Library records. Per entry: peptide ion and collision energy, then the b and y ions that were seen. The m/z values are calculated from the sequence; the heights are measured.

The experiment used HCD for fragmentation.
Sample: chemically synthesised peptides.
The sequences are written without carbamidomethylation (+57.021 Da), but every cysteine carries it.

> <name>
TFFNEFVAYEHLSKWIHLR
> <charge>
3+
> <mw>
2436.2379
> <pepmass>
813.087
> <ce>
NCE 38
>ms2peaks
#1 175.119(76) [y1]
#2 249.123(73) [b2]
#3 288.203(11) [y2]
#4 396.192(7) [b3]
#5 425.262(38) [y3]
#6 538.346(23) [y4]
#7 595.351(17) [y9++]
#8 724.425(35) [y5]
#9 741.404(23) [y11++]
#10 776.923(26) [y12++]
#11 826.457(21) [y13++]
#12 852.520(10) [y6]
#13 899.991(13) [y14++]
#14 939.552(100) [y7]
#15 1052.636(36) [y8]
#16 1189.695(52) [y9]
#17 1318.738(30) [y10]
#18 1481.801(25) [y11]
#19 1552.838(37) [y12]
END

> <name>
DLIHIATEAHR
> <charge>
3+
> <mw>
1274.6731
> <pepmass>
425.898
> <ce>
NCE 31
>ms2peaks
#1 156.593(9) [y2++]
#2 175.119(40) [y1]
#3 192.111(24) [y3++]
#4 229.118(36) [b2]
#5 240.134(6) [b4++]
#6 256.632(5) [y4++]
#7 307.156(11) [y5++]
#8 312.178(46) [y2]
#9 342.675(7) [y6++]
#10 383.215(69) [y3]
#11 399.217(8) [y7++]
#12 467.746(100) [y8++]
#13 479.261(37) [b4]
#14 512.258(43) [y4]
#15 524.288(33) [y9++]
#16 592.345(16) [b5]
#17 613.305(37) [y5]
#18 663.382(17) [b6]
#19 684.342(87) [y6]
#20 797.426(59) [y7]
#21 893.473(5) [b8]
END

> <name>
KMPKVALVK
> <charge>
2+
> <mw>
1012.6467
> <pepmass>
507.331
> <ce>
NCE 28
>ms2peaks
#1 147.113(27) [y1]
#2 246.181(3) [y2]
#3 260.143(14) [b2]
#4 377.763(22) [y7++]
#5 430.302(3) [y4]
#6 443.283(11) [y8++]
#7 529.371(5) [y5]
#8 657.466(3) [y6]
#9 754.519(100) [y7]
#10 768.480(3) [b7]
#11 867.548(6) [b8]
#12 885.559(17) [y8]
END

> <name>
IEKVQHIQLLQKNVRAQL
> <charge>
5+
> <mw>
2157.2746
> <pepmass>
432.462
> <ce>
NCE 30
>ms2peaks
#1 132.102(35) [y1]
#2 243.134(100) [b2]
#3 260.160(2) [y2]
#4 326.191(5) [b8+++]
#5 357.221(26) [y9+++]
#6 368.211(15) [b6++]
#7 371.229(3) [b3]
#8 424.753(11) [b7++]
#9 478.785(6) [y8++]
#10 487.299(9) [y4]
#11 488.782(40) [b8++]
#12 545.324(33) [b9++]
#13 586.367(23) [y5]
#14 591.870(7) [y10++]
#15 596.692(9) [y15+++]
#16 601.866(10) [b10++]
#17 633.714(8) [b16+++]
#18 655.899(3) [y11++]
#19 665.896(5) [b11++]
#20 700.410(16) [y6]
#21 712.441(4) [y12++]
#22 735.415(14) [b6]
#23 828.505(7) [y7]
#24 848.499(6) [b7]
#25 976.557(4) [b8]
#26 1089.641(3) [b9]
END

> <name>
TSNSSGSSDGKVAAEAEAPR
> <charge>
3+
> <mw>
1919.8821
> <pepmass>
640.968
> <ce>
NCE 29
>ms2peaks
#1 175.119(12) [y1]
#2 189.087(33) [b2]
#3 272.172(9) [y2]
#4 343.209(22) [y3]
#5 472.251(21) [y4]
#6 543.289(45) [y5]
#7 549.799(12) [y11++]
#8 607.312(14) [y12++]
#9 650.828(19) [y13++]
#10 672.331(47) [y6]
#11 722.855(89) [y15++]
#12 743.368(56) [y7]
#13 766.371(64) [y16++]
#14 809.887(29) [y17++]
#15 814.405(61) [y8]
#16 866.908(100) [y18++]
#17 913.474(20) [y9]
#18 1387.681(13) [y14]
END